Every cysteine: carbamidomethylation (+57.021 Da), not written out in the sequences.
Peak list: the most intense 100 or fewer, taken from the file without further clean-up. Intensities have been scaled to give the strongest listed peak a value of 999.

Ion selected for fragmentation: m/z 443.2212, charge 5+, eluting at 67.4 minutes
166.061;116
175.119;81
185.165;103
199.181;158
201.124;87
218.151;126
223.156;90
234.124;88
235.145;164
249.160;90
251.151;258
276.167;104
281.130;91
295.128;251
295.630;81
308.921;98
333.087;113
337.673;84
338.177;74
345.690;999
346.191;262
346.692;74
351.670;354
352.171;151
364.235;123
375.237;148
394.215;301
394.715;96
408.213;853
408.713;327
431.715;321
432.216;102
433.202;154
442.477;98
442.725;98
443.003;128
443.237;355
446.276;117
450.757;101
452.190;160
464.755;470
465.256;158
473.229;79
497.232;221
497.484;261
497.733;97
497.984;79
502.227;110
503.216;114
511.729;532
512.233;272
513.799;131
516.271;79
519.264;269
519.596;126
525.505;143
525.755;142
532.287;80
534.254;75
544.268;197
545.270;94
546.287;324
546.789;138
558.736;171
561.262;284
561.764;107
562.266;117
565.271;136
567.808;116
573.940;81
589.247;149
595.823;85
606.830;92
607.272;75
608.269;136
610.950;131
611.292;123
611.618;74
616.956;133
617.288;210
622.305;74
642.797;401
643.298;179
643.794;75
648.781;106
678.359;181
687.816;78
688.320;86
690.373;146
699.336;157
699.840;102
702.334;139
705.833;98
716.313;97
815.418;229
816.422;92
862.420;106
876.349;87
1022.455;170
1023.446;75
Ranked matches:
1. LIHEGGAHIYVCGDARNMAK, probability 98%
Mods: only the fixed ones | Formula: C94H150N30O28S2 | Theoretical neutral mass: 2211.0677 Da | Explained intensity: 53% | Bond coverage: 10 of 19 | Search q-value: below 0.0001 | Protein match: NADPH--cytochrome P450 reductase (Por, P37040) | Protein positions: 619-638 | Taxon: Mus musculus | Neutral mass: 2211.070 Da | Residues the ladder does not order: L1-H3, G5-A7, G13-D14, A15-M18, A19-K20
Annotated peaks: a2+ (199.181), y2-NH3+ (201.124), y2+ (218.151), internal IH-CO (223.156), internal IH (251.151), internal CGD (333.087), y6++ (345.690), y6++ M+1 (346.191), y6++ M+2 (346.692), b3+ (364.235), b8++ (408.213), b8++ M+1 (408.713), y8++ (431.715), y8++ M+1 (432.216), b9++ (464.755), b9++ M+1 (465.256), internal ARNM (473.229), y9-NH3++ (503.216), y9++ (511.729), y9++ M+1 (512.233), b5-H2O+ (532.287), b10++ (546.287), b10++ M+1 (546.789), y10++ (561.262), y10++ M+1 (561.764), y10++ M+2 (562.266), y16+++ (573.940), b11++ (595.823), y17+++ (616.956), y17+++ M+1 (617.288), y11++ (642.797), y11++ M+1 (643.298), y11++ M+2 (643.794), b7+ (678.359), y6+ (690.373), y12++ (699.336), y12++ M+1 (699.840), b8+ (815.418), b8+ M+1 (816.422), y8+ (862.420), y9+ (1022.455)

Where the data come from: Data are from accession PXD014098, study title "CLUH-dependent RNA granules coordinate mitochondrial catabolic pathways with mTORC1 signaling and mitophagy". The sample was obtained from Mus musculus. Conditions of this sample: material: primary hepatocytes; genotype: liver-specific Cluh knockout. Proteins were subjected to digestion with trypsin. How were the spectra acquired? On Q Exactive, using HCD.